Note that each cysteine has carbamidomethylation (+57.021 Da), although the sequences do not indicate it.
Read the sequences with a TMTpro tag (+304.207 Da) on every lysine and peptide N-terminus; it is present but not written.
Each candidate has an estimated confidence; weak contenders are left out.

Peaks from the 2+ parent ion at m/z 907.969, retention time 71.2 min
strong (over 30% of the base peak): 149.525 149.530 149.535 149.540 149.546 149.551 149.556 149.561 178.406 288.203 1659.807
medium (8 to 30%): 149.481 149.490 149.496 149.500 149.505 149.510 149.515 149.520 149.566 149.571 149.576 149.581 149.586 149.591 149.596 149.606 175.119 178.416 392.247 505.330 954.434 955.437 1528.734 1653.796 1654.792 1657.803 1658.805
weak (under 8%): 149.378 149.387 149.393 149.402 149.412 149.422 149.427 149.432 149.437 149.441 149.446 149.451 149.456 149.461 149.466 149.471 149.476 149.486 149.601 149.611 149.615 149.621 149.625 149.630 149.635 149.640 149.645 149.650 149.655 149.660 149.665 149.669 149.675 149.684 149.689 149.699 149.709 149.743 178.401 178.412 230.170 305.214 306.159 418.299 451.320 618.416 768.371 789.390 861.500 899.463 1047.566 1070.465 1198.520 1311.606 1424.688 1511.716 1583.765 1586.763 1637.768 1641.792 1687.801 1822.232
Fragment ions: 175.119: y1, 288.203: y2, 768.371: y6, 954.434: y8, 392.247: b1, 505.330: b2, 618.416: b3, 861.500: b5, 1047.566: b7, 899.463: prec-17^2, 305.214: whole tag
Best hit: SLLQDGEFSMDLR
Probability correct: 60%
Measured neutral mass: 1813.923 Da

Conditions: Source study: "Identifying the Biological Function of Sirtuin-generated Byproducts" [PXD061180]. This sample is of Homo sapiens origin. Sample details: strain: HCT116; material: cell lysate; extract: soluble fraction after 48-58 °C heat gradient; multiplexed treatments: water control, O-acetyl-ADP-ribose, ADP-ribose, nicotinamide, NAD, AMP (1 mM each). Digestion of the proteins employed trypsin. Spectra were recorded on Orbitrap Fusion Lumos using HCD fragmentation.